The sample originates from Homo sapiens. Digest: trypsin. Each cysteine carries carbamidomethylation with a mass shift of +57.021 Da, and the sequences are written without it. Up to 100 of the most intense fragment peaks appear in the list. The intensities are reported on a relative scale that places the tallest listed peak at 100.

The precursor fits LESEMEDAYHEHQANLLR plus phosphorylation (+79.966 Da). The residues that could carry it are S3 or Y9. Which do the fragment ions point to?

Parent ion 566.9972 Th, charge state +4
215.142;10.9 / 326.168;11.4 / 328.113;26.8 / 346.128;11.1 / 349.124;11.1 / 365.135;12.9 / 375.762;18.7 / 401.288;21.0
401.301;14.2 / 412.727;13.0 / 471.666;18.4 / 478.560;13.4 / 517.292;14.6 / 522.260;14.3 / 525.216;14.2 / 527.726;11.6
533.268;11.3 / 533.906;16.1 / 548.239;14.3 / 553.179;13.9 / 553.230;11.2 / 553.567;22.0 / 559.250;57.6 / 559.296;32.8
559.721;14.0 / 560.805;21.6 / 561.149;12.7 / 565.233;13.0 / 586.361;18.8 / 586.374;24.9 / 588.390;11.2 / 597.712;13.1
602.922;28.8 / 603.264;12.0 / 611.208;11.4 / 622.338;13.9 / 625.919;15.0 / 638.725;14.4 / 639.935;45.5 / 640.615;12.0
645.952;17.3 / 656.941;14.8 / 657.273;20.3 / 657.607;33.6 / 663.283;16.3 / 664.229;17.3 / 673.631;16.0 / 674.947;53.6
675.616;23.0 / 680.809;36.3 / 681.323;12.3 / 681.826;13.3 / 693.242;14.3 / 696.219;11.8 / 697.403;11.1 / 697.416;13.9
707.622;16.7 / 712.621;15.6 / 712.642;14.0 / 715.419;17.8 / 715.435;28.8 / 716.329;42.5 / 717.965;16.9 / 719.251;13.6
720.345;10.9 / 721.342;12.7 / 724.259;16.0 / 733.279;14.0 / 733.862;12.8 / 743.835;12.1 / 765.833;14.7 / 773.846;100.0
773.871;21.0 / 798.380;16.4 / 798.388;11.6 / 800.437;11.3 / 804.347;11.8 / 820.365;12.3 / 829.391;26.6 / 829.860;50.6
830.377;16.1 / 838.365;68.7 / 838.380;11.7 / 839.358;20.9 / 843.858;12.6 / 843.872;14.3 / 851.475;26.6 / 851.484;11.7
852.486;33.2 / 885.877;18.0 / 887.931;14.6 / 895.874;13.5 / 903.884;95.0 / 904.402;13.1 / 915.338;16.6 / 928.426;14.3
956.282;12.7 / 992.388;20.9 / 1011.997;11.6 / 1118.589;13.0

The assignment to Y9 agrees with y12++ at 773.846, y13++ at 838.365 and y14++ at 903.884, while the assignment to S3 does not. The modified residue is Y9: LESEMEDAY(ph)HEHQANLLR.

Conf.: very high
What each peak is: 773.846 -> y12++, 903.884 -> y14++, 838.365 -> y13++, 559.250 -> y13+++, 674.947 -> y16+++, 829.860 -> y13-NH3++, 716.329 -> y11++, 680.809 -> y10++, 559.296 -> y9++, 602.922 -> y14+++, 401.288 -> y3, 586.361 -> y5, 645.952 -> y15+++, 717.965 -> y17+++, 851.484 -> y7, 697.403 -> y6-NH3, 215.142 -> a2